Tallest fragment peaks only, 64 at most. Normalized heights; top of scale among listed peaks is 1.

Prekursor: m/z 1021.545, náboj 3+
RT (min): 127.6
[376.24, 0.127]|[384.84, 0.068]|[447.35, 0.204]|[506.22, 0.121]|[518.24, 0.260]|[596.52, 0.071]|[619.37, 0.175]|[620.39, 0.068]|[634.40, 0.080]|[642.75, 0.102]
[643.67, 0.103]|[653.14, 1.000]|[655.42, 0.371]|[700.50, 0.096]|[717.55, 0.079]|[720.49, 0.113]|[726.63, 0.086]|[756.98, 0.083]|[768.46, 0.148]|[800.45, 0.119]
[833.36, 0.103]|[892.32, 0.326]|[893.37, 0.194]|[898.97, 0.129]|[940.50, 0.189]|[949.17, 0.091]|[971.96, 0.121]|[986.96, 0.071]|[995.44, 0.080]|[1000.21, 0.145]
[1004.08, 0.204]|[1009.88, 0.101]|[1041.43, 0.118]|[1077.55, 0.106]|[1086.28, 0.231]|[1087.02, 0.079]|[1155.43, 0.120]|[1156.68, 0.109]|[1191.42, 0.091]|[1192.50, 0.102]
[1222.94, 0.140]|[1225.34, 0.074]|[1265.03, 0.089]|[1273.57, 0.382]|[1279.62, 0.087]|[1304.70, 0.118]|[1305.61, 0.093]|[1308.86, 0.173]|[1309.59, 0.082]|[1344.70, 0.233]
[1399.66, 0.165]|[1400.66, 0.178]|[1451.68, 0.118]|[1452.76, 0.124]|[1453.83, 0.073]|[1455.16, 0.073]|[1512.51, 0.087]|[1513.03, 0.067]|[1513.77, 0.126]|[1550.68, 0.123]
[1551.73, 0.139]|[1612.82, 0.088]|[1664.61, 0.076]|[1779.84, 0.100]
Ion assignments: y(1) +K[TMT6plex] = 376.24 | y(2) +A = 447.35 | y(3) +A = 518.24 | y(4) +H = 655.42 | y(5) +I = 768.46 | y(5)^2+ = 384.84 | y(7) +GD = 940.50 | y(8) +T = 1041.43 | y(10)^2+ +EN = 642.75 | y(11) +D = 1399.66 | y(11)^2+ = 700.50 | y(12)^2+ +I = 756.98 | y(19)^2+ = 1086.28 | y(22)^2+ +TGD = 1222.94 | y(23)^2+ +L = 1279.62 | b(2) +[TMT6plex]-YI = 506.22 | b(3) +L = 619.37 | b(4) +T = 720.49 | b(6) +GD = 892.32 | b(9) +GAG = 1077.55 | b(10)^2+ +N = 596.52 | b(11) +L = 1304.70 | b(11)^2+ = 653.14 | b(12) +F = 1451.68 | b(12)^2+ = 726.63 | b(13) +V = 1550.68 | b(22)^2+ = 1273.57 | b(23)^2+ +A = 1308.86 | b(12)-H2O^2+ = 717.55 | b(3) isotope = 620.39 | b(6) isotope = 893.37 | b(11) isotope = 1305.61 | y(11) isotope = 1400.66 | b(12) isotope = 1452.76 | b(13) isotope = 1551.73
Interpretation: [TMT6plex]-YILTGDGAGNLFVIDENTGDIHAAK[TMT6plex] [near certain]
Mods: a TMT 6/10/11-plex tag on the N-terminus and a TMT 6/10/11-plex tag on K25; Monoisotopic mass: 3061.6126 Da; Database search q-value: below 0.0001; Taxon: Mus musculus; Measured neutral mass: 3061.613 Da

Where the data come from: The sample was prepared from Mus musculus. Sample conditions: strain: C57BL/6J background; material: hippocampus; time: postnatal day 20; extract: total proteome (phospho-enrichment flow-through), high-pH reversed-phase fraction; tmt mix: 5 control and 5 Ndr1/2 double knockout hippocampi; fraction: high-pH fraction 4. The peptides come from proteins digested with trypsin. The instrument in this experiment was Orbitrap Eclipse; ions were fragmented by CID. Low-resolution MS/MS; allow 0.5 m/z on fragment masses.